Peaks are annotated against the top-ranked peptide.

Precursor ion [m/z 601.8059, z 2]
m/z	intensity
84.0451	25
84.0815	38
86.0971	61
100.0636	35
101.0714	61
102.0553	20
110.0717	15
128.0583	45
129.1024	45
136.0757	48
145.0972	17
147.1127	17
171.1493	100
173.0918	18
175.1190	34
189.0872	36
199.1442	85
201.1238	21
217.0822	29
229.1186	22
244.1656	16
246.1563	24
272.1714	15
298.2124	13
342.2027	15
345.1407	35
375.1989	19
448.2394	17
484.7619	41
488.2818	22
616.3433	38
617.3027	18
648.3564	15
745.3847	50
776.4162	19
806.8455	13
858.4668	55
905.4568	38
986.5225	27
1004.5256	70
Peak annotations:
175.1190: y_1
246.1563: y_2
375.1989: y_3
488.2818: y_4
616.3433: y_5
745.3847: y_6
858.4668: y_7
986.5225: y_8
217.0822: b_2
345.1407: b_3
484.7619: y_8-H2O^2
189.0872: a_2
84.0451: imm E-H2O
86.0971: imm L/I
101.0714: imm Q
102.0553: imm E
Proposed sequence: SEQLEQLEAR, probability 99%
Modified residues: none; Intensity explained: 43%; Backbone bonds with an ion: 8 of 9; Organism: Drosophila melanogaster; Residues the ladder does not order: S1-E2
Further peaks fit a co-eluting peptide: VVVEQTVDVSK [z=2] - y_1 147.1127, b_2 199.1442, b_3 298.2124, y_4 448.2394, y_6 648.3564, y_7 776.4162, y_8 905.4568, y_9 1004.5256

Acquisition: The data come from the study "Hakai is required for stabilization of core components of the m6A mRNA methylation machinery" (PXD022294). The analysed material came from Drosophila melanogaster. Recorded for this sample: strain: S2R+; material: cells; genotype: control knockdown (lacZ dsRNA). The digestion used trypsin. Spectra from Q Exactive Plus, fragmentation method HCD.